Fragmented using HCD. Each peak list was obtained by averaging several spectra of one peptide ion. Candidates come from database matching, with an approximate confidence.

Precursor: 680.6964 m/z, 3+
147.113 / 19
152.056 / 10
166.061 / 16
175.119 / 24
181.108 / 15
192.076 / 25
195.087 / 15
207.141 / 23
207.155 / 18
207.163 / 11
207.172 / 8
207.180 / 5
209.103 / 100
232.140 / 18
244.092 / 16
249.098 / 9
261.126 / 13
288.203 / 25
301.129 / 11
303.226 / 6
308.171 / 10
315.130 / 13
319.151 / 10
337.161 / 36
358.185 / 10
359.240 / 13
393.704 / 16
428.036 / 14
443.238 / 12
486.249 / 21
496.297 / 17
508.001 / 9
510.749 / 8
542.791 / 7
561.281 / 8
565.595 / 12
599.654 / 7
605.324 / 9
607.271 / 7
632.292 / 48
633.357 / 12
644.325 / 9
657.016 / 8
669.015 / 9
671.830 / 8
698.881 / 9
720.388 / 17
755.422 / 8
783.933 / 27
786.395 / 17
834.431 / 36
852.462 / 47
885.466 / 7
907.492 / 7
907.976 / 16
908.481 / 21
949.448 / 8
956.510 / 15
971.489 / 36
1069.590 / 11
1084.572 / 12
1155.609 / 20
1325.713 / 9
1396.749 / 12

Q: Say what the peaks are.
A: y1+ 175.119; y2+ 232.140; y3+ 359.240; y4+ 496.297; y5+ 633.357; y6+ 720.388; y7+ 834.431; y8+ 971.489; y8++ 486.249; y9+ 1084.572; y9++ 542.791; y10+ 1155.609; y12+ 1325.713; y13+ 1396.749; y13++ 698.881; y14++ 755.422; y15++ 783.933; y16++ 852.462; y18+++ 657.016; b2+ 209.103; b3+ 337.161; b6+ 644.325; b7++ 358.185; b8+ 786.395; b8++ 393.704; b9+ 885.466; b9++ 443.238; b10+ 956.510; b11+ 1069.590; y17-H2O++ 907.492; y17-NH3++ 907.976; b3-H2O+ 319.151; a2+ 181.108; internal HG 195.087; internal HGI 308.171; y17-NH3++ 13C 908.481

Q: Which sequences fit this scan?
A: AHQHGIAAVALHNSHHI(+14.02)GR
Estimated confidence: near certain, 99%